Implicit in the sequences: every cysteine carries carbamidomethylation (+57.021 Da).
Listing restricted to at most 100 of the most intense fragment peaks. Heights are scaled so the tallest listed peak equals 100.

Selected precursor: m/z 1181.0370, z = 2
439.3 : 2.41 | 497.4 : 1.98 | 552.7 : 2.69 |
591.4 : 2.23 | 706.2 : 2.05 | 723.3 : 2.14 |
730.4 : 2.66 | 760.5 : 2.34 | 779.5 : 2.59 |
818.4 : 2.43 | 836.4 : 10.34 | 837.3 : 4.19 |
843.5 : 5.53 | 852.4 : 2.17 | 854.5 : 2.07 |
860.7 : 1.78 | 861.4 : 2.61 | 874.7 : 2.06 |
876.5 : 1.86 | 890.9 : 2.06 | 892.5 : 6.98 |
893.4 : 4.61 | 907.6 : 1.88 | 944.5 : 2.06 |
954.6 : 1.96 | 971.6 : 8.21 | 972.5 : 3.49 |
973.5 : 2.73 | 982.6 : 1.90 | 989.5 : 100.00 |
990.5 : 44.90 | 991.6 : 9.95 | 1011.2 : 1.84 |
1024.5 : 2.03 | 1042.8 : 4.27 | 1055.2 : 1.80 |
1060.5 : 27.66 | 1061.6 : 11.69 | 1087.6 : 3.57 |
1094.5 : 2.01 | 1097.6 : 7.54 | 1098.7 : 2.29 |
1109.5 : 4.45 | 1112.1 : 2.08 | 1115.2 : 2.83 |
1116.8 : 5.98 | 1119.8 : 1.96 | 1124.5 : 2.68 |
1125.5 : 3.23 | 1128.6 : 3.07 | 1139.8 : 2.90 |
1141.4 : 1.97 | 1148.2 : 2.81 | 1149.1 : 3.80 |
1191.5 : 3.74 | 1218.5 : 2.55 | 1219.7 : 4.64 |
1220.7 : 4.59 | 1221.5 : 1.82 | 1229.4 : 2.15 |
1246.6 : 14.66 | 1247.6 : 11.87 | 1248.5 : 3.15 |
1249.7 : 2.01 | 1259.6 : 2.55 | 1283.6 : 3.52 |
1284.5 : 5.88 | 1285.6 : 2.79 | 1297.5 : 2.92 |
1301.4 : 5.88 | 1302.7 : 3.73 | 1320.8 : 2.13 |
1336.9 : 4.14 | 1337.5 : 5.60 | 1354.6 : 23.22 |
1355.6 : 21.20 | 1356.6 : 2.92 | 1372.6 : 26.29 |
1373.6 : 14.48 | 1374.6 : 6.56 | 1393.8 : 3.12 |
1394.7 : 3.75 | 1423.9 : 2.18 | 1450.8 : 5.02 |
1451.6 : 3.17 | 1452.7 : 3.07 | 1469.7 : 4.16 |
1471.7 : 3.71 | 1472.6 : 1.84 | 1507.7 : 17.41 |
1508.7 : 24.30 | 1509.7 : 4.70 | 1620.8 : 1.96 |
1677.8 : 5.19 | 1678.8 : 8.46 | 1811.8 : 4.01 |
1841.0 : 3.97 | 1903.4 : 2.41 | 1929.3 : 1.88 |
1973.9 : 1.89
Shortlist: {"GGMGSMYGIGGFWAPPEDYQLK": "99%"}
Modifications: none
Formula: C108H153N25O31S2
Calculated monoisotopic mass: 2360.0606 Da
Precursor error: -0.5 ppm
Explained intensity: 58%
Bonds covered: 10 of 21
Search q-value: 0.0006
Protein match: Present in the outer mitochondrial membrane proteome 22 (TCDM_08533, V5BC36)
Position in protein: 50-71
Residues the ladder does not order: G1-M6, Y7-G8, P16-Y19, Q20-K22
Matched peaks:
mz,ion
723.3,b8-H2O
836.4,b9-H2O
854.5,b9
892.5,y7
971.6,y8-H2O
989.5,y8
990.5,y8 M+1
1060.5,y9
1061.6,y9 M+1
1246.6,y10
1247.6,y10 M+1
1283.6,b13-H2O
1301.4,b13
1354.6,b14-H2O
1355.6,b14-H2O M+1
1372.6,b14
1373.6,b14 M+1
1393.8,y11
1450.8,y12
1469.7,b15
1507.7,y13
1620.8,y14
1841.0,y16
1973.9,b19

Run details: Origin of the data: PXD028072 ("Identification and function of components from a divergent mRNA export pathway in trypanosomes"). The analysed material came from Trypanosoma cruzi Dm28c. Sample conditions: strain: Dm28c; treatment: pull-down bait TcSub2. Enzymatic digestion was performed using trypsin. The instrument in this experiment was LTQ Orbitrap XL ETD. Expect fragment mass errors of up to 0.5 m/z.